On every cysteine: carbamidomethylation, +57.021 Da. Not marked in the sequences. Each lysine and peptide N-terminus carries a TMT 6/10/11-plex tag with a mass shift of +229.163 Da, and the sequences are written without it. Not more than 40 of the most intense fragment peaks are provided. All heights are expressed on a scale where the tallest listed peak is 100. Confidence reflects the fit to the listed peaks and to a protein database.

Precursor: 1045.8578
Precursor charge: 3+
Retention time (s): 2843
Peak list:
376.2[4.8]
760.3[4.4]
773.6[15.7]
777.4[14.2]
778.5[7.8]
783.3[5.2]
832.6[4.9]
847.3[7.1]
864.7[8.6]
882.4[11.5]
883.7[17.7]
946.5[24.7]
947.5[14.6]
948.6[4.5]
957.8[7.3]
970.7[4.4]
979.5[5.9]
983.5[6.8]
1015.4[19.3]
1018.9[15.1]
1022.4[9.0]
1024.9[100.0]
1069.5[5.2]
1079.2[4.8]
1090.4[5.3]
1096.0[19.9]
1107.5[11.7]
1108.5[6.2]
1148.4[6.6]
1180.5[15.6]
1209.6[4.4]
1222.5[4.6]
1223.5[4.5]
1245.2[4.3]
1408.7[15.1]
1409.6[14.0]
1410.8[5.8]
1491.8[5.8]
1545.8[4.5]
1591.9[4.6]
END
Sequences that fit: {"SIM[Oxidation]AAAGVPVVEGYHGEDQSDQCLK": "90%"}
Modified residues: oxidation on M3 | Elemental formula: C128[13C]8H217N33[15N]2O45S2 | Monoisotopic mass: 3134.5418 Da | From protein: Methylcrotonoyl-CoA carboxylase subunit alpha, mitochondrial (MCCC1, Q96RQ3) | Organism: Homo sapiens | Measured neutral mass: 3134.552 Da | Order taken from the database: S1-G7, P9-E12, G13-Y14, G16-E17, S20-D21, Q22-L24
Matched peaks: y1 at 376.2, y4 at 777.4, y6 at 979.5, y7 at 1107.5, y8 at 1222.5, y10 at 1408.7, y11 at 1545.8, y11^2 at 773.6, y13^2 at 883.7, y17^2 at 1096.0, b7 at 847.3, b8 at 946.5, b15^2 at 864.7, b19^2 at 1079.2, b21^2 at 1180.5, y4-NH3 at 760.3, y7-NH3 at 1090.4, b18^2 or a9 at 1015.4, y4+i at 778.5, b8+i at 947.5, y7+i at 1108.5, y10+i at 1409.6

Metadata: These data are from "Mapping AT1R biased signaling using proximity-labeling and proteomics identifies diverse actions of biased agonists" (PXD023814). The sample comes from Homo sapiens. Experimental condition: material: cells (streptavidin-enriched proximity-labeled proteins); genotype: doxycycline-inducible AT1R-APEX overexpression; extract: biotin-streptavidin enrichment; method: TMT multiplexed labeling, Orbitrap. The digest was prepared with trypsin. Ion dissociation was performed by CID. Fragments were measured at unit resolution, so match them within 0.5 m/z.